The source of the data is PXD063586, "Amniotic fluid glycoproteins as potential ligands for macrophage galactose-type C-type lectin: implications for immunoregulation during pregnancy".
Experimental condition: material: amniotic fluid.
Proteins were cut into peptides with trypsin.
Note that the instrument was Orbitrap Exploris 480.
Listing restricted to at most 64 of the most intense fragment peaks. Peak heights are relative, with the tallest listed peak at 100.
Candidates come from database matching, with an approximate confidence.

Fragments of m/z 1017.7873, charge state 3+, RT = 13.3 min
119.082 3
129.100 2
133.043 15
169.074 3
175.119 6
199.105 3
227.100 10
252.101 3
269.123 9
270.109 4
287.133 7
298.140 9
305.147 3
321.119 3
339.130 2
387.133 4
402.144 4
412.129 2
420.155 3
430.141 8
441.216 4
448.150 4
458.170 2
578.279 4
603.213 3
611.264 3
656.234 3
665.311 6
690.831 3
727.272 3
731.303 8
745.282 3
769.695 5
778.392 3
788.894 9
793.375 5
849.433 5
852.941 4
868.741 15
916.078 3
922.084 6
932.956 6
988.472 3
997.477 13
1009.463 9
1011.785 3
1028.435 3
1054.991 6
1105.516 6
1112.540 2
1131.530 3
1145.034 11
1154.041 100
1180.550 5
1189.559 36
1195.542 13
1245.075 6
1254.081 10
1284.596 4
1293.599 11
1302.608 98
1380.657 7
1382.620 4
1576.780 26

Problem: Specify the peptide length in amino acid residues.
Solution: It has 25 residues.

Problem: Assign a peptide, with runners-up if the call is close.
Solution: EGTC(+57.02)PEAPTDEC(+57.02)KPVK(+57.02)WC(+57.02)ALSHHER
Estimated confidence: fairly confident
Alternative assignments: none found

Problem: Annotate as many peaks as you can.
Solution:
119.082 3 none
129.100 2 none
133.043 15 C(cam) immonium
169.074 3 none
175.119 6 y(1)
199.105 3 none
227.100 10 none
252.101 3 none
269.123 9 none
270.109 4 b(3)-H2O
287.133 7 y(2)-NH3
298.140 9 int(PEA)
305.147 3 none
321.119 3 none
339.130 2 none
387.133 4 int(C(+57.02)PE)
402.144 4 none
412.129 2 none
420.155 3 a(4)
430.141 8 b(4)-H2O
441.216 4 y(3)
448.150 4 b(4)
458.170 2 int(C(+57.02)PEA)
578.279 4 y(4)
603.213 3 none
611.264 3 int(PEAPTD)
656.234 3 b(6)-H2O
665.311 6 y(5)
690.831 3 y(10)²⁺
727.272 3 b(7)-H2O
731.303 8 int(PTDEC(+57.02)K)
745.282 3 b(7)
769.695 5 none
778.392 3 y(6)
788.894 9 y(12)²⁺
793.375 5 none
849.433 5 y(7)
852.941 4 y(13)²⁺
868.741 15 none
916.078 3 none
922.084 6 y(22)³⁺
932.956 6 y(14)²⁺
988.472 3 y(15)-H2O²⁺
997.477 13 y(15)²⁺
1009.463 9 y(8)
1011.785 3 parent-H2O³⁺
1028.435 3 none
1054.991 6 y(16)²⁺
1105.516 6 y(17)²⁺
1112.540 2 none
1131.530 3 none
1145.034 11 y(18)-H2O²⁺
1154.041 100 y(18)²⁺
1180.550 5 y(19)-H2O²⁺
1189.559 36 y(19)²⁺
1195.542 13 y(9)
1245.075 6 y(20)-H2O²⁺
1254.081 10 y(20)²⁺
1284.596 4 none
1293.599 11 y(21)-H2O²⁺
1302.608 98 y(21)²⁺
1380.657 7 y(10)
1382.620 4 y(22)²⁺
1576.780 26 y(12)